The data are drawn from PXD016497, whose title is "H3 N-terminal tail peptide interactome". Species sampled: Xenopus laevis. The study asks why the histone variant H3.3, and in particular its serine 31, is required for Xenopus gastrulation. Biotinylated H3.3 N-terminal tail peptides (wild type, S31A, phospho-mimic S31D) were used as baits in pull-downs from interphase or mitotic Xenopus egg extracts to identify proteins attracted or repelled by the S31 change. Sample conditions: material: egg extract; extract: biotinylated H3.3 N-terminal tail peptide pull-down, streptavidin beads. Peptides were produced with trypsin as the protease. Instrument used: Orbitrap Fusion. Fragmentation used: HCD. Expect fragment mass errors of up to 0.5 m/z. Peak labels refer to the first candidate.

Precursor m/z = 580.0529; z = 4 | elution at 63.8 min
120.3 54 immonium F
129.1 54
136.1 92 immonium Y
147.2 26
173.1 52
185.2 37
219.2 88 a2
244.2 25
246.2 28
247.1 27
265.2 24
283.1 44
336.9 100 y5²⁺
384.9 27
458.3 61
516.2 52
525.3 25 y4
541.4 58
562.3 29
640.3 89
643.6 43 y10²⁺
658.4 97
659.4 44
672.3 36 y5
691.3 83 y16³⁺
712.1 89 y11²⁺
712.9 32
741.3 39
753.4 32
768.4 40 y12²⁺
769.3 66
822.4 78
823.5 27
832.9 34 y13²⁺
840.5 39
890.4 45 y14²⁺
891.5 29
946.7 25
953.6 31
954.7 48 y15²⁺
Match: VFYENEIHALWKDFPPRR (99%)
PTMs: none
Molecular formula: C110H157N29O27
Theoretical neutral mass: 2316.1804 Da
Mass error: +0.9 ppm
Backbone bonds with an ion: 9 of 17
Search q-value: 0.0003
Observed mass: 2316.182 Da